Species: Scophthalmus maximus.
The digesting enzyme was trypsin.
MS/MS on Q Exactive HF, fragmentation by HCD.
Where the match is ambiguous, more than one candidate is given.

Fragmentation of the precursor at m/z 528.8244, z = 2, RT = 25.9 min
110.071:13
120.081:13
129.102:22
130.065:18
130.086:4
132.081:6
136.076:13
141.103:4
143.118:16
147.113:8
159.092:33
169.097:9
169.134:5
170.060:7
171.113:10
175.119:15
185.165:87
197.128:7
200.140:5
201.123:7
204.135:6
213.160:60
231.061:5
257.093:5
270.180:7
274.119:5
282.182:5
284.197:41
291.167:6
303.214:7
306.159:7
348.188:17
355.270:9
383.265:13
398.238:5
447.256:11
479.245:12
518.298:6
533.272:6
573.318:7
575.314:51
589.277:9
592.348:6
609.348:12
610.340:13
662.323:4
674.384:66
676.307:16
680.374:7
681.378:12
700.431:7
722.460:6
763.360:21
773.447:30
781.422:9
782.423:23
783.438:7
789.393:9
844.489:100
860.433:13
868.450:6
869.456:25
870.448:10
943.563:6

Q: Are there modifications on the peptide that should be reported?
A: Nope.

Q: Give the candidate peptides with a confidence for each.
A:
1. LVAVVGAVGSGK 99%

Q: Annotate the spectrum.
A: [(147.113, "y1"), (204.135, "y2"), (291.167, "y3"), (348.188, "y4"), (447.256, "y5"), (518.298, "y6"), (575.314, "y7"), (674.384, "y8"), (773.447, "y9"), (844.489, "y10"), (943.563, "y11"), (213.160, "b2"), (284.197, "b3"), (383.265, "b4"), (129.102, "y1-H2O"), (130.086, "y1-NH3"), (185.165, "a2"), (355.270, "a4"), (143.118, "VA-CO internal"), (171.113, "VA internal"), (270.180, "VAV internal")]

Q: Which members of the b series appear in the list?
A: b2, b3 and b4.